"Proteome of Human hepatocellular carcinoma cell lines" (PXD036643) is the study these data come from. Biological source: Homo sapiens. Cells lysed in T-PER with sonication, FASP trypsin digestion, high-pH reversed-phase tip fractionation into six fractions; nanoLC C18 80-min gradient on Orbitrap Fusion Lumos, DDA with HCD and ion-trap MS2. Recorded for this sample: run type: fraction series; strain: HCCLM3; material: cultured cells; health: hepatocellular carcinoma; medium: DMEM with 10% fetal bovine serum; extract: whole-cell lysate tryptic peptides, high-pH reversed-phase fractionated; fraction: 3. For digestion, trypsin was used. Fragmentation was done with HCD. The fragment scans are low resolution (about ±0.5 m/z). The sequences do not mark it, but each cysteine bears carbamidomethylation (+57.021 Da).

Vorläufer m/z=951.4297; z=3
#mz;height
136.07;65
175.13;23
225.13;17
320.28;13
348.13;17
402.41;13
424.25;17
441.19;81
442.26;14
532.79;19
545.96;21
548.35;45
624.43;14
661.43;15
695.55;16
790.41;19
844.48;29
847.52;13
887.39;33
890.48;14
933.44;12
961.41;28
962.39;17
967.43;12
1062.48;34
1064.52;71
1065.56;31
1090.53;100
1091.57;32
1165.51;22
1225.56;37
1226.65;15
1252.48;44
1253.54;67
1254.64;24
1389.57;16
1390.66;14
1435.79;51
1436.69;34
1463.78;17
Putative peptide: YRLDLEGNEYPIHSTPNCHDHER - confident, 99%
PTMs: only the fixed ones | Elemental formula: C121H178N38O41S | Calculated monoisotopic mass: 2851.2732 Da | Explained intensity: 82% | Protein: Rho GTPase-activating protein 5 (ARHGAP5, Q13017) | Location: 1010-1032 | Protein's organism: Homo sapiens
What each peak is: 1090.53 -> b9+, 441.19 -> y3+, 1064.52 -> y8+, 1253.54 -> b10+, 136.07 -> immonium Y, 548.35 -> b4+, 1252.48 -> y10+, 1225.56 -> a10+, 1062.48 -> a9+, 1091.57 -> b9+ iso1, 1065.56 -> y8+ iso1, 844.48 -> b14++, 961.41 -> b8+, 1254.64 -> b10+ iso1, 175.13 -> y1+, 1165.51 -> y9+, 545.96 -> b9++, 532.79 -> y8++, 790.41 -> b6+, 424.25 -> b7++ or y3-NH3+, 1463.78 -> b12+, 962.39 -> b8+ iso1, 1389.57 -> y11+, 695.55 -> y11++, 661.43 -> b5+, 1390.66 -> y11+ iso1, 442.26 -> y3+ iso1, 847.52 -> b7+, 320.28 -> b2+, 967.43 -> y7+, 933.44 -> a8+